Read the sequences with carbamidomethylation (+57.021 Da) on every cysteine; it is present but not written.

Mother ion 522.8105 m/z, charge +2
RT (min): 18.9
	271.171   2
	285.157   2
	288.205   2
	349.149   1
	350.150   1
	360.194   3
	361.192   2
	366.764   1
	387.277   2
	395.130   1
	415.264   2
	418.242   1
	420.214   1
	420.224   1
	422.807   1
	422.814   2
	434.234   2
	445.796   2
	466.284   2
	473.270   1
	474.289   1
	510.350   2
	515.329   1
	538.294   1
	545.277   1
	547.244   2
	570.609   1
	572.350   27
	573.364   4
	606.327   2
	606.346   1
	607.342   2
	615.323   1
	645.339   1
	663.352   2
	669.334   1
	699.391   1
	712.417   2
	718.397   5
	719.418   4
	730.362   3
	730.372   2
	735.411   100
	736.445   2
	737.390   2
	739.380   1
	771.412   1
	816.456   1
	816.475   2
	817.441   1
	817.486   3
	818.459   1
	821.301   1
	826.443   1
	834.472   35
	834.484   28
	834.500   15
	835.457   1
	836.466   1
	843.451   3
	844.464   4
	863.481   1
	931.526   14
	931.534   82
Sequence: LPVYGQVLR
Reliability: confident, 99%
PTMs: none; Calculated mass: 1043.6128 Da; Precursor mass error: -6.0 ppm; Backbone bonds with an ion: 7 of 8; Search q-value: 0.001; Source protein: 5-methyltetrahydropteroyltriglutamate--homocysteine methyltransferase (metE, Q9AAW1); Peptide ends: one end was not made by the enzyme; Order not shown by the fragments: L8-R9
Explained peaks:
288.205 y2
387.277 y3
515.329 y4
572.350 y5
735.411 y6
834.484 y7
931.534 y8
473.270 b4
718.397 y6-NH3
817.441 y7-NH3
285.157 int. GQV
349.149 int. YGQ

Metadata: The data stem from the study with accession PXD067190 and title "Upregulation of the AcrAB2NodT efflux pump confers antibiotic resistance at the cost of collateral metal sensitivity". Source organism: Caulobacter vibrioides. Exponential cultures treated 1 h with 190 µM CuSO4, fixed in paraformaldehyde, lysed by cell disruption with SDS; FASP digestion; nanoElute C18 nano-LC on timsTOF Pro with PASEF acquisition. Sample details: material: whole cells (total protein fraction). Digested with trypsin. Tandem mass spectra were obtained on timsTOF Pro.